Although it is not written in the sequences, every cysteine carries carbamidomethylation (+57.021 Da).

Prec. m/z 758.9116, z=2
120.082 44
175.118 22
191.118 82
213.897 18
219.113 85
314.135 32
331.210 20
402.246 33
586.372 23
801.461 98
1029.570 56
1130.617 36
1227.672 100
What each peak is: [(120.082, "immonium F"), (175.118, "y1+"), (191.118, "a2+"), (219.113, "b2+"), (314.135, "int(PTD)"), (331.210, "y3+"), (402.246, "y4+"), (586.372, "y6+"), (801.461, "y8+"), (1029.570, "y10+"), (1130.617, "y11+"), (1227.672, "y12+")]
Top candidate: AFAPTDLSQAIAGVR, probability 0.99
PTMs: none; Monoisotopic mass: 1515.8045 Da; Precursor mass error: +2.7 ppm; Bond coverage: 9 of 14

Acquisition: The sample is from Microbacterium sp. Recorded for this sample: strain: Viu2A. enzyme=trypsin. Acquisition was done on Q Exactive HF.